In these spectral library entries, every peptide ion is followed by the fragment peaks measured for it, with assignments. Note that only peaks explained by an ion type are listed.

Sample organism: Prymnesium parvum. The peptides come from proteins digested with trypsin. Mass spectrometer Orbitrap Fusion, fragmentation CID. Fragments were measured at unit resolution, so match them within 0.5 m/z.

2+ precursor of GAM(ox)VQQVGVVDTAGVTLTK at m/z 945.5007
• 276.10/64 (b3)
• 361.05/67 (y3)
• 462.29/493 (y4)
• 503.32/97 (b5)
• 603.22/93 (a6)
• 614.27/77 (b6-NH3)
• 618.48/227 (y6)
• 631.32/115 (b6)
• 689.38/233 (y7)
• 702.25/116 (a7)
• 712.19/137 (b7-H2O)
• 713.30/172 (b7-NH3)
• 714.38/94 (b7-NH3 13C)
• 730.29/712 (b7)
• 731.37/212 (b7 13C)
• 790.45/194 (y8)
• 868.45/168 (b9-H2O)
• 881.47/121 (y17^2+)
• 886.53/401 (b9)
• 905.49/624 (y9)
• 906.66/211 (y9 13C)
• 936.56/428 (parent-H2O^2+)
• 985.60/252 (b10)
• 986.56/173 (b10 13C)
• 1004.57/488 (y10)
• 1103.59/154 (y11)
• 1104.74/74 (y11 13C)
• 1160.63/1000 (y12)
• 1161.64/866 (y12 13C)
• 1259.80/443 (y13)
• 1260.70/227 (y13 13C)
• 1387.68/242 (y14)
• 1428.65/327 (b15)
• 1429.60/135 (b15 13C)
• 1515.86/67 (y15)
• 1625.71/67 (b17-NH3)
Probability: 99%

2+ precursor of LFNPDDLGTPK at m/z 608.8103
• 233.22/353 (a2)
• 244.14/102 (y2)
• 261.13/331 (b2)
• 345.25/33 (y3)
• 357.18/44 (b3-H2O)
• 375.21/436 (b3)
• 376.23/79 (b3 13C)
• 384.30/29 (y4-H2O)
• 402.27/34 (y4)
• 444.25/24 (a4)
• 478.72/361 (y9^2+)
• 515.34/84 (y5)
• 516.19/34 (y5 13C)
• 552.37/118 (y10^2+)
• 599.81/315 (parent-H2O^2+)
• 702.39/41 (b6)
• 798.40/21 (b7-NH3)
• 815.40/20 (b7)
• 842.45/1000 (y8)
• 843.44/429 (y8 13C)
• 872.50/27 (b8)
• 938.51/25 (y9-H2O)
• 955.45/39 (b9-H2O)
• 956.45/891 (y9)
• 957.44/426 (y9 13C)
• 973.55/82 (b9)
• 974.49/28 (b9 13C)
• 1070.53/33 (b10)
• 1103.63/29 (y10)
Probability: 99%

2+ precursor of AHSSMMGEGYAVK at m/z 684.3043
• 209.11/193 (b2)
• 278.20/79 (b3-H2O)
• 296.11/84 (b3)
• 317.22/38 (y3)
• 496.21/47 (b5-H2O)
• 514.25/78 (b5)
• 537.24/119 (y5)
• 645.30/91 (b6)
• 648.89/83 (y12^2+)
• 666.34/175 (y6)
• 675.33/1000 (parent-H2O^2+)
• 723.43/175 (y7)
• 831.40/44 (b8)
• 854.36/111 (y8)
• 985.52/65 (y9)
• 1051.31/47 (b10)
• 1072.48/320 (y10)
• 1094.41/22 (a11)
• 1122.35/56 (b11)
• 1123.44/20 (b11 13C)
• 1141.57/33 (y11-H2O)
• 1159.54/755 (y11)
• 1203.54/24 (b12-H2O)
• 1221.51/59 (b12)
Probability: 99%

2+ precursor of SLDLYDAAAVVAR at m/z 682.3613
• 246.09/117 (y2)
• 316.16/227 (b3)
• 345.31/364 (y3)
• 429.28/142 (b4)
• 444.37/178 (y4)
• 515.39/297 (y5)
• 574.32/118 (b5-H2O)
• 586.36/301 (y6)
• 592.23/138 (b5)
• 657.34/160 (y7)
• 673.32/1000 (parent-H2O^2+)
• 689.25/99 (b6-H2O)
• 707.41/117 (b6)
• 772.40/327 (y8)
• 778.37/111 (b7)
• 849.36/88 (b8)
• 902.35/106 (b9-H2O)
• 917.41/61 (y9-H2O)
• 920.49/84 (b9)
• 935.52/562 (y9)
• 1001.59/64 (b10-H2O)
• 1019.51/173 (b10)
• 1100.55/86 (b11-H2O)
• 1118.62/143 (b11)
• 1163.69/188 (y11)
Probability: 99%

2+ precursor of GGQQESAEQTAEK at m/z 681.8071
• 276.10/325 (y2)
• 347.13/388 (y3)
• 371.30/214 (b4)
• 448.27/705 (y4)
• 500.28/647 (b5)
• 558.28/152 (y5-H2O)
• 576.28/520 (y5)
• 587.18/250 (b6)
• 641.19/334 (b7-NH3)
• 653.35/203 (y12^2+)
• 673.19/869 (parent-H2O^2+)
• 705.39/537 (y6)
• 706.23/244 (y6 13C)
• 776.48/678 (y7)
• 777.37/273 (y7 13C)
• 787.24/296 (b8)
• 788.10/134 (b8 13C)
• 863.43/1000 (y8)
• 864.37/317 (y8 13C)
• 915.47/130 (b9)
• 992.60/930 (y9)
• 993.55/187 (y9 13C)
• 1016.53/241 (b10)
• 1087.39/298 (b11)
• 1120.55/208 (y10)
• 1216.47/193 (b12)
Probability: 99%

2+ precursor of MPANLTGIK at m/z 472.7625
• 147.09/45 (y1)
• 201.11/93 (a2)
• 229.11/83 (b2)
• 272.23/35 (a3)
• 300.21/87 (b3 or y3-NH3)
• 317.21/51 (y3)
• 407.23/1000 (y8^2+)
• 414.19/24 (b4)
• 418.27/66 (y4)
• 464.22/334 (parent-H2O^2+)
• 527.32/21 (b5)
• 531.32/64 (y5)
• 628.30/21 (b6)
• 645.47/93 (y6)
• 716.43/365 (y7)
• 717.46/170 (y7 13C)
• 781.48/27 (b8-NH3)
• 798.45/70 (b8)
• 799.58/23 (b8 13C)
• 813.56/914 (y8)
• 814.53/484 (y8 13C)
Probability: 99%